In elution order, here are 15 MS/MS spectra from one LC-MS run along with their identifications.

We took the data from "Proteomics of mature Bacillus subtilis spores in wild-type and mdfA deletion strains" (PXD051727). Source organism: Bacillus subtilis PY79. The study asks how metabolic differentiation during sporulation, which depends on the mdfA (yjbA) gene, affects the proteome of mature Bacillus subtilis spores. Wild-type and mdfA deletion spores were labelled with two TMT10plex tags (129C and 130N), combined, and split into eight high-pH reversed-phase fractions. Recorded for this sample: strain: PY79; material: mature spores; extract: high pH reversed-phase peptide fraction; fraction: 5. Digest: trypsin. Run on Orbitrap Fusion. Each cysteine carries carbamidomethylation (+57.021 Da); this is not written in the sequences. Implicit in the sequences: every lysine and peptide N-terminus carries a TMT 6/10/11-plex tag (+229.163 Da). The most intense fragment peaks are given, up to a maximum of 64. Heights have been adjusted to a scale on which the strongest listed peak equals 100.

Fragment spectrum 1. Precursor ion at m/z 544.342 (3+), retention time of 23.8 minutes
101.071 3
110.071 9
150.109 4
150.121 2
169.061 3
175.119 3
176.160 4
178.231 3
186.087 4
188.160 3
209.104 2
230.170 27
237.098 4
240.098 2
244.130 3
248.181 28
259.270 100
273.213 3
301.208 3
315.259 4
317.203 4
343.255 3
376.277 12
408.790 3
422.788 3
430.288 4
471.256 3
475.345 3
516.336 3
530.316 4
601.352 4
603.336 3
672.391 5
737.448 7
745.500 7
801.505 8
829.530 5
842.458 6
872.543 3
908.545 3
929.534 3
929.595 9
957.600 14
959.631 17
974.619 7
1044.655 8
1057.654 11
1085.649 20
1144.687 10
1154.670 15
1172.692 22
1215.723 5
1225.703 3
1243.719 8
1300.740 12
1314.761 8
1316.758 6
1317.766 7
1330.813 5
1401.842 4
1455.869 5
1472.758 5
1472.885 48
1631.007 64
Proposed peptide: ATQAAPEKK 90%
Interpreted peaks:
101.071,imm(Q)
230.170,cleaved tag
273.213,a1
301.208,b1
376.277,y1
422.788,y3-H2O++
530.316,b3
601.352,b4
672.391,b5
959.631,y4
1330.813,y8
1631.007,precursor

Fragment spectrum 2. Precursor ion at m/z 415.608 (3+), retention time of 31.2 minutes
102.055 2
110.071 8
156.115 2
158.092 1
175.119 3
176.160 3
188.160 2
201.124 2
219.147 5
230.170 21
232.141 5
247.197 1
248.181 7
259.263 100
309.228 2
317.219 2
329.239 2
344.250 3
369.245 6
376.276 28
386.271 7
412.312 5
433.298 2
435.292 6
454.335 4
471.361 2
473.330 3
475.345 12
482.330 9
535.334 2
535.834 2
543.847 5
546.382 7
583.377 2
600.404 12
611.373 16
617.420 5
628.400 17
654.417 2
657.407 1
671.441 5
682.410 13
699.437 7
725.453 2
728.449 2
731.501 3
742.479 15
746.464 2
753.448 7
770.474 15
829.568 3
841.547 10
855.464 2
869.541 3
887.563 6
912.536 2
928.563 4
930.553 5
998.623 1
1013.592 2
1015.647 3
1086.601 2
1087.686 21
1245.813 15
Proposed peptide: RIEAAVK 99%
Interpreted peaks:
102.055,imm(E)
230.170,cleaved tag
376.276,y1
386.271,b1
471.361,a2
475.345,y2
482.330,b2-NH3
546.382,y3
600.404,a3
611.373,b3-NH3
617.420,y4
628.400,b3
671.441,a4
682.410,b4-NH3
699.437,b4
728.449,y5-H2O
742.479,a5
746.464,y5
753.448,b5-NH3
770.474,b5
841.547,a6
869.541,b6

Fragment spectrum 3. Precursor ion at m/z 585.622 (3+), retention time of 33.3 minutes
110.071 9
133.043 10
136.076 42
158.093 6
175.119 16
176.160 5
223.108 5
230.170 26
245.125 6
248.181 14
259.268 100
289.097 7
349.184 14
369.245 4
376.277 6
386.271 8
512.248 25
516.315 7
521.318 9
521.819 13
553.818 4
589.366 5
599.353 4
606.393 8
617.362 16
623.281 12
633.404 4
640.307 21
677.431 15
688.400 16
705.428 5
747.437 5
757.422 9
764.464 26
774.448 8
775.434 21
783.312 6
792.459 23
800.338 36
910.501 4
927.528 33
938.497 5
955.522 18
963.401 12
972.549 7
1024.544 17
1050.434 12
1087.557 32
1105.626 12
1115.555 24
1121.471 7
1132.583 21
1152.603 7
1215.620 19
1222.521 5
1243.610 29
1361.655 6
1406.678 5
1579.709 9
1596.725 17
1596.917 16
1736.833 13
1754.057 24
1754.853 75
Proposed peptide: RFTASYCQYSSR 99%
Interpreted peaks:
133.043,imm(C(cam))
136.076,imm(Y)
158.093,y1-NH3
175.119,y1
230.170,cleaved tag
245.125,y2-NH3
289.097,internal CQ
349.184,y3
386.271,b1
512.248,y4
516.315,b2-NH3
606.393,a3
617.362,b3-NH3
623.281,y5-NH3
640.307,y5
677.431,a4
688.400,b4-NH3
705.428,b4
764.464,a5
774.448,b5-H2O
775.434,b5-NH3
783.312,y6-NH3
792.459,b5
800.338,y6
927.528,a6
938.497,b6-NH3
955.522,b6
963.401,y7
1050.434,y8
1087.557,a7
1115.555,b7
1121.471,y9
1215.620,a8
1222.521,y10
1243.610,b8
1406.678,b9
1754.853,precursor

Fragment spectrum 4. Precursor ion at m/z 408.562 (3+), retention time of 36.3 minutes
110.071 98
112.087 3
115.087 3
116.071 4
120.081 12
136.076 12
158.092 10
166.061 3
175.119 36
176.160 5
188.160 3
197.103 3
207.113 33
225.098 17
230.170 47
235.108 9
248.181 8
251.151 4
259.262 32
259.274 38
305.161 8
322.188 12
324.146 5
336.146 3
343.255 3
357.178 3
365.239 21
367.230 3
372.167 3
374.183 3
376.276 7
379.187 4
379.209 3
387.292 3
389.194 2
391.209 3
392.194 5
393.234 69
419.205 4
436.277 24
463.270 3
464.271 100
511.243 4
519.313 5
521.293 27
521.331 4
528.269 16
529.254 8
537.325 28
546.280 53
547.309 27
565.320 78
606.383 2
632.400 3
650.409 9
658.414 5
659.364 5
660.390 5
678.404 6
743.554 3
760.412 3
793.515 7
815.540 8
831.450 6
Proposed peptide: YATIHSFR 99%
Interpreted peaks:
110.071,imm(H)
112.087,imm(R-NH3)
120.081,imm(F)
136.076,imm(Y)
158.092,y1-NH3
175.119,y1
197.103,internal HS-CO
207.113,internal SF-CO
225.098,internal HS
230.170,cleaved tag
235.108,internal SF
251.151,internal IH
305.161,y2-NH3
322.188,y2
365.239,a1
372.167,internal HSF
391.209,y3-H2O
392.194,y3-NH3
393.234,b1
436.277,a2
464.271,b2
528.269,y4-H2O
529.254,y4-NH3
537.325,a3
546.280,y4
547.309,b3-H2O
565.320,b3
650.409,a4
659.364,y5
660.390,b4-H2O
678.404,b4
760.412,y6
831.450,y7

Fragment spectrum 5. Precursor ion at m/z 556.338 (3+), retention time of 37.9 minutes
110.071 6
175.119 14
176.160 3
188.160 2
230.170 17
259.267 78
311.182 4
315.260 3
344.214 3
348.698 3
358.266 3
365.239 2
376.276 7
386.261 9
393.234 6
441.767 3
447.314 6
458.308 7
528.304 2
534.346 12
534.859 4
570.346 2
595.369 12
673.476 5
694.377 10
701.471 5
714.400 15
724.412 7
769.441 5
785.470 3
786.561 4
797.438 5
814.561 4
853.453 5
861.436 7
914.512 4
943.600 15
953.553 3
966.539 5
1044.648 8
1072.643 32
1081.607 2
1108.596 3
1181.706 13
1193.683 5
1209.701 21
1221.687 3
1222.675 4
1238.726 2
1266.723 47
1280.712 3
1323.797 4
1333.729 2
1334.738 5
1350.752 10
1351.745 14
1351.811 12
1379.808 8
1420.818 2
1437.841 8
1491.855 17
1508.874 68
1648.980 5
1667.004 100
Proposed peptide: NKLEEHGLLR 99%
Interpreted peaks:
110.071,imm(H)
175.119,y1
230.170,cleaved tag
344.214,b1
458.308,y4
595.369,y5
673.476,a2
701.471,b2
724.412,y6
786.561,a3
814.561,b3
853.453,y7
943.600,b4
966.539,y8
1044.648,a5
1072.643,b5
1181.706,a6
1209.701,b6
1238.726,a7
1266.723,b7
1323.797,y9
1351.811,a8
1379.808,b8
1667.004,precursor
Probably co-isolated: GVPSSGM[Oxidation]ICSAK/3 at m/z 556.63, with y1 376.276, b2 386.261, y2 447.314, y3 534.346, b4 570.346, y4 694.377, b6 714.400, b7 861.436

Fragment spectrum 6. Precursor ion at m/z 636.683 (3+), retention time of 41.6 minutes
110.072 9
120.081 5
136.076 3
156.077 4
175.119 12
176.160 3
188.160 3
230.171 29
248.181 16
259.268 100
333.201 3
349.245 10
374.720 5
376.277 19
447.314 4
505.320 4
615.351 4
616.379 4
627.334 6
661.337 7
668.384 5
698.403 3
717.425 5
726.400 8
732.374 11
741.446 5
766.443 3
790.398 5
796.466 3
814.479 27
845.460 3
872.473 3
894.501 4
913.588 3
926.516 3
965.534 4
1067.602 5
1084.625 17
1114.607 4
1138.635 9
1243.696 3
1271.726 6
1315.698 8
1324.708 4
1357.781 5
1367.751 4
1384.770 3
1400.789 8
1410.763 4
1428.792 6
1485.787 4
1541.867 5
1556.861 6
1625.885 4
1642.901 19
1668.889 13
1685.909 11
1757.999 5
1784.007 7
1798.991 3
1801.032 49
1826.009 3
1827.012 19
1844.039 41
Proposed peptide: LHGQTQAAGFYEK 90%
Interpreted peaks:
110.072,imm(H)
120.081,imm(F)
136.076,imm(Y)
230.171,cleaved tag
333.201,b4++
374.720,b5-H2O++
376.277,y1
505.320,y2
668.384,y3
766.443,b5
872.473,y5
894.501,b6
965.534,b7

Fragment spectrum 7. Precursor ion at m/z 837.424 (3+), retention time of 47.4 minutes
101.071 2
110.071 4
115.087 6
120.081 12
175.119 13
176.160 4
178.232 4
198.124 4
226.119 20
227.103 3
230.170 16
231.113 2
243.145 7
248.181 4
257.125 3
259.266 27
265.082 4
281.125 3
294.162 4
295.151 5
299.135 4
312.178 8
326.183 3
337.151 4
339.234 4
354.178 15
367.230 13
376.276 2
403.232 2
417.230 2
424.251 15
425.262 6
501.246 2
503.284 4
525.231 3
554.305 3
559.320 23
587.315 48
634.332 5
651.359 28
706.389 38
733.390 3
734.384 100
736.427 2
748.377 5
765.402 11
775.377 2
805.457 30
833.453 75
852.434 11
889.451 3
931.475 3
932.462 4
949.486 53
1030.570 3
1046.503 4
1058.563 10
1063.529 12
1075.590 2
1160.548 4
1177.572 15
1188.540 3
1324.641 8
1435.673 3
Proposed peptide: HGYFVPQQFNNPSNPEIHR 99%
Interpreted peaks:
101.071,imm(Q)
110.071,imm(H)
120.081,imm(F)
175.119,y1
198.124,internal PQ-CO
226.119,internal PQ
227.103,internal PE
230.170,cleaved tag
257.125,internal QQ
281.125,internal NPS-H2O
294.162,b3++
295.151,y2-NH3
299.135,internal NPS
312.178,y2
326.183,y5++
339.234,a1
354.178,internal PQQ
367.230,b1
417.230,b5++
424.251,b2
425.262,y3
501.246,internal PQQF
525.231,internal PSNPE
554.305,y4
559.320,a3
587.315,b3
634.332,y5-NH3
651.359,y5
706.389,a4
734.384,b4
748.377,y6-NH3
765.402,y6
805.457,a5
833.453,b5
852.434,y7
931.475,y8-H2O
932.462,y8-NH3
949.486,y8
1030.570,a7
1046.503,y9-NH3
1058.563,b7
1063.529,y9
1160.548,y10-NH3
1177.572,y10
1324.641,y11
1435.673,y12-NH3

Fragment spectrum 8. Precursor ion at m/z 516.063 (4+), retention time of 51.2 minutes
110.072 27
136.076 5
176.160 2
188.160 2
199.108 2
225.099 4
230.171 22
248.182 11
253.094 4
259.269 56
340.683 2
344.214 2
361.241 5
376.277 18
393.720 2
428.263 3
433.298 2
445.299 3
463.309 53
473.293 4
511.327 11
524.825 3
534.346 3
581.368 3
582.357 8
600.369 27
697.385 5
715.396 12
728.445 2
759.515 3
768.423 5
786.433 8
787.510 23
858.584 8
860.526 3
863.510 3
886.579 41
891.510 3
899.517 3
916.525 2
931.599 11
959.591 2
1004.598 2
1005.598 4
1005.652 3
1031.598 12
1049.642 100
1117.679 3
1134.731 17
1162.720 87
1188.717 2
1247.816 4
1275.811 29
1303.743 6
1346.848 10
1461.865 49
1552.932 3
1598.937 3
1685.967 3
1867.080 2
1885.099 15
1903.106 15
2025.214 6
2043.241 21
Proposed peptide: AKEVYLLADHSK 99%
Interpreted peaks:
110.072,imm(H)
136.076,imm(Y)
225.099,internal HS
230.171,cleaved tag
253.094,internal DH
376.277,y1
393.720,y5++
445.299,y2-H2O
463.309,y2
582.357,y3-H2O
600.369,y3
697.385,y4-H2O
715.396,y4
759.515,a3
768.423,y5-H2O
786.433,y5
787.510,b3
858.584,a4
886.579,b4
899.517,y6
1049.642,b5
1134.731,a6
1162.720,b6
1247.816,a7
1275.811,b7
1346.848,b8
1461.865,b9
1598.937,b10
1685.967,b11

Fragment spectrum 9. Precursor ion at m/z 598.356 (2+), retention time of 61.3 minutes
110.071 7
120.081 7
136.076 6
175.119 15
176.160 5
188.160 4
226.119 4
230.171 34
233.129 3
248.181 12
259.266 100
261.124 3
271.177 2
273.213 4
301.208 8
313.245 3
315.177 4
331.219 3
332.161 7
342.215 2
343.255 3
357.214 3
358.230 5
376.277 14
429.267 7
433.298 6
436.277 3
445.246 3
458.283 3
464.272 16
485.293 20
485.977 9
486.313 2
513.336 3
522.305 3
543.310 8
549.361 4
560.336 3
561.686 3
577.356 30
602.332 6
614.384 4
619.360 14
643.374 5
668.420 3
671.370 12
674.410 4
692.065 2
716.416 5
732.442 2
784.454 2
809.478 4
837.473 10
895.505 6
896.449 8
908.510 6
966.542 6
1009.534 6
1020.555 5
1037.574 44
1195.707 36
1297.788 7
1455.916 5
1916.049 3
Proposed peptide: AYLPYALR 99%
Interpreted peaks:
136.076,imm(Y)
175.119,y1
230.171,cleaved tag
271.177,y2-NH3
273.213,a1
301.208,b1
332.161,internal PYA
342.215,y3-NH3
436.277,a2
445.246,internal LPYA
464.272,b2
522.305,y4
549.361,a3
577.356,b3
602.332,y5-NH3
619.360,y5
674.410,b4
732.442,y6
809.478,a5
837.473,b5
895.505,y7
908.510,b6
1195.707,precursor

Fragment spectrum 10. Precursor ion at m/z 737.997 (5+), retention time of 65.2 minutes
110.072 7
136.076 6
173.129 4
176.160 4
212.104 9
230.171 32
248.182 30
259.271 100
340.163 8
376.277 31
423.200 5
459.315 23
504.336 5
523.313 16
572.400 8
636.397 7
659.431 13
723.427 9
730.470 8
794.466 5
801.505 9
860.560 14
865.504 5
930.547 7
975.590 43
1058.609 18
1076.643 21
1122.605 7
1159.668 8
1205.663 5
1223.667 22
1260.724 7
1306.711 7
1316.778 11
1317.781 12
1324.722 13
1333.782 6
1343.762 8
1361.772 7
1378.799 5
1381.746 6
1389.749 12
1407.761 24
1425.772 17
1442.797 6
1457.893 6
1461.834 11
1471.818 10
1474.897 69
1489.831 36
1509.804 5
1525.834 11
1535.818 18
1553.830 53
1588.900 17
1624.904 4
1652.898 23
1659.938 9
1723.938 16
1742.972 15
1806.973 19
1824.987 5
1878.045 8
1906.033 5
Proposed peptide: SSVKDTM[Oxidation]TTQVATVSPNQTIQEAASLM[Oxidation]K 99%
Interpreted peaks:
212.104,internal PN
230.171,cleaved tag
340.163,internal PNQ
376.277,y1
459.315,y2-CH4SO
523.313,y2
572.400,y3-CH4SO
636.397,y3
659.431,y4-CH4SO
723.427,y4
730.470,y5-CH4SO
794.466,y5
801.505,y6-CH4SO
860.560,b4
865.504,y6
930.547,y7-CH4SO
975.590,b5
1058.609,y8-CH4SO
1076.643,b6
1122.605,y8
1159.668,b7-CH4SO
1205.663,b7-H2O
1223.667,b7
1260.724,b8-CH4SO
1306.711,b8-H2O
1324.722,b8
1361.772,b9-CH4SO
1407.761,b9-H2O
1425.772,b9
1489.831,b10-CH4SO
1525.834,a10
1535.818,b10-H2O
1553.830,b10
1588.900,b11-CH4SO
1624.904,a11
1652.898,b11
1659.938,b12-CH4SO
1723.938,b12
1806.973,b13-H2O
1824.987,b13
1906.033,b14-H2O

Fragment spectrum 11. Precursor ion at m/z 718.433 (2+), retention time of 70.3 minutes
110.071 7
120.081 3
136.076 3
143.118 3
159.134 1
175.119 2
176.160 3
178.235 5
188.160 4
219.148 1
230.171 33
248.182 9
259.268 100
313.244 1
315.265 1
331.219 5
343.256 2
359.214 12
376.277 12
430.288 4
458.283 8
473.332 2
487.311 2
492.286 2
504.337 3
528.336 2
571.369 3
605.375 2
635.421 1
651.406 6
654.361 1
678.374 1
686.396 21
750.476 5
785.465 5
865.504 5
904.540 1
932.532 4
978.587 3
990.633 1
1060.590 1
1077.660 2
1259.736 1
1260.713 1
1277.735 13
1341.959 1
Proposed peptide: EVIDVFQK 99%
Interpreted peaks:
120.081,imm(F)
230.171,cleaved tag
331.219,a1
359.214,b1
376.277,y1
430.288,a2
458.283,b2
487.311,y2-NH3
504.337,y2
571.369,b3
651.406,y3
686.396,b4
750.476,y4
785.465,b5
865.504,y5
904.540,a6
932.532,b6
978.587,y6
1060.590,b7
1077.660,y7

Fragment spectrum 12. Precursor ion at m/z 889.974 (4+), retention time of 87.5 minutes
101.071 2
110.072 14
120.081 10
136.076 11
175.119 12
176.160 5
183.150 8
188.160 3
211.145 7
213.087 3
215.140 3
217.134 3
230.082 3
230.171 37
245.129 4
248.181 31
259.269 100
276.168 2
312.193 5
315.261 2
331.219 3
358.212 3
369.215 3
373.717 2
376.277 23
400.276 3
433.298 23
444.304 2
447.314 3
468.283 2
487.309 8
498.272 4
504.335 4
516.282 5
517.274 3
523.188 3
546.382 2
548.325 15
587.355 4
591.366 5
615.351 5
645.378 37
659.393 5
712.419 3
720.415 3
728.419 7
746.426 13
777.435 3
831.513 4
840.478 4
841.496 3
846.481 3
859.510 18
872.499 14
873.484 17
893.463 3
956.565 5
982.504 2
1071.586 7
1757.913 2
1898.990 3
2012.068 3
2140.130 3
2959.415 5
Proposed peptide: TLSQSLPDYM[Oxidation]VPAHLIQM[Oxidation]DSLPLTPNGK 90%
Interpreted peaks:
101.071,imm(Q)
110.072,imm(H)
136.076,imm(Y)
230.171,cleaved tag
312.193,internal PLT
331.219,b1
376.277,y1
433.298,y2
444.304,b2
523.188,internal PDYM[Oxidation]
659.393,b4
728.419,b5-H2O
746.426,b5
831.513,a6
841.496,b6-H2O
859.510,b6
893.463,b14++
956.565,b7
1071.586,b8
1898.990,b15
2012.068,b16
2140.130,b17

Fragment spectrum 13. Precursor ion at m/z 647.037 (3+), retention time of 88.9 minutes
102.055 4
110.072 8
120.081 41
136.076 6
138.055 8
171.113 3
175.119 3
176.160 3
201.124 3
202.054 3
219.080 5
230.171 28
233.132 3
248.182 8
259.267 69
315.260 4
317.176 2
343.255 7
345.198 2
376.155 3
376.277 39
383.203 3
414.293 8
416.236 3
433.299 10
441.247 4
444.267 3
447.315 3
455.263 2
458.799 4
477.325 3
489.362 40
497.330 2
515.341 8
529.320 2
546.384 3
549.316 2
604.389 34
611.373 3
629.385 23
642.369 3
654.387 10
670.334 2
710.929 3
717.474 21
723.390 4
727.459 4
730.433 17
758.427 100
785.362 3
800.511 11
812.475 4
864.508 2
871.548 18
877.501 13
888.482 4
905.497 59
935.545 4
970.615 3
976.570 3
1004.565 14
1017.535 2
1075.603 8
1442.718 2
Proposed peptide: LATNEFVAM[Oxidation]LDLK 99%
Interpreted peaks:
102.055,imm(E)
120.081,imm(F)
171.113,internal VA
219.080,internal AM[Oxidation]
230.171,cleaved tag
315.260,a1
343.255,b1
376.155,internal M[Oxidation]LD
376.277,y1
414.293,b2
489.362,y2
497.330,b3-H2O
515.341,b3
604.389,y3
611.373,b4-H2O
629.385,b4
717.474,y4
730.433,a5
758.427,b5
800.511,y5-CH4SO
864.508,y5
871.548,y6-CH4SO
877.501,a6
905.497,b6
935.545,y6
970.615,y7-CH4SO
976.570,a7
1004.565,b7
1075.603,b8

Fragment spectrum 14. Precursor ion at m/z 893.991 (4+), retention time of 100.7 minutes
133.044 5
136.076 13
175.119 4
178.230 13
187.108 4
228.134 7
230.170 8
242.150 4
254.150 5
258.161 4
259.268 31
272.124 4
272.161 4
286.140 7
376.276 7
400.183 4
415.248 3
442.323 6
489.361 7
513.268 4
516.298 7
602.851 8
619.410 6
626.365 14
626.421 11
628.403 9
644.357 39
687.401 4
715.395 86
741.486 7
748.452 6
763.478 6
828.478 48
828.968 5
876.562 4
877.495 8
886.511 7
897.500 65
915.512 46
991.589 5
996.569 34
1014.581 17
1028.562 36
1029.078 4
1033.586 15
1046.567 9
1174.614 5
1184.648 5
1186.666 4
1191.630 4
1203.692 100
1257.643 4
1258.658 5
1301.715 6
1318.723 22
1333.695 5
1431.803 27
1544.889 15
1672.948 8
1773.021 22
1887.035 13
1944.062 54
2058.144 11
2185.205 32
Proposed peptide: GQTQALSVCTLGALGDVQILDGLGVEESKR 99%
Interpreted peaks:
133.044,imm(C(cam))
175.119,y1
187.108,internal SV
228.134,internal VQ
230.170,cleaved tag
242.150,internal QI
254.150,internal ALS-H2O
272.124,internal GDV
272.161,internal ALS
286.140,internal LGD
400.183,internal GDVQ
415.248,b2
516.298,b3
619.410,y3
644.357,b4
687.401,a5
715.395,b5
748.452,y4
828.478,b6
877.495,y5
886.511,y14++
897.500,b7-H2O
915.512,b7
996.569,b8-H2O
1014.581,b8
1029.078,y17++
1033.586,y7
1174.614,b9
1186.666,y9-NH3
1203.692,y9
1257.643,b10-H2O
1318.723,y10
1431.803,y11
1544.889,y12
1672.948,y13
1887.035,y15
1944.062,y16
2185.205,y19

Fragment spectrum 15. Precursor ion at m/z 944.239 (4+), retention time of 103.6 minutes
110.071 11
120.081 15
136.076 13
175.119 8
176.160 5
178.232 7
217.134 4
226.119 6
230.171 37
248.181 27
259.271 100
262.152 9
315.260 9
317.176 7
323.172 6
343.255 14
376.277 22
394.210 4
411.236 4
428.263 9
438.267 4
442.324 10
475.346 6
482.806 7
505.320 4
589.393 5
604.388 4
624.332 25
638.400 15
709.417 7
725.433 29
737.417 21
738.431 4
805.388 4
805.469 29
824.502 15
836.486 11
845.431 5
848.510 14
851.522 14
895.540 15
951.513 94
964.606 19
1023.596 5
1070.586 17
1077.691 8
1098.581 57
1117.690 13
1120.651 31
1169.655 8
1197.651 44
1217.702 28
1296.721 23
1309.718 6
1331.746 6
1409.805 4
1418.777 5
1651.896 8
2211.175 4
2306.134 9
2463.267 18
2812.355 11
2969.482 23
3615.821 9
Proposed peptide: AHGEIVDFVVLM[Oxidation]TYEWGYSGGPPQAVSPIGPVR 99%
Interpreted peaks:
110.071,imm(H)
120.081,imm(F)
136.076,imm(Y)
175.119,y1
226.119,internal PQ
230.171,cleaved tag
323.172,internal PPQ
394.210,internal PPQA
411.236,y4-NH3
428.263,y4
438.267,b2
624.332,b4
638.400,y6
709.417,a5
725.433,y7
737.417,b5
824.502,y8
836.486,b6
895.540,y9
951.513,b7
1023.596,y10
1070.586,a8
1098.581,b8
1120.651,y11
1169.655,a9
1197.651,b9
1217.702,y12
1296.721,b10
1331.746,y14
1409.805,b11
1418.777,y15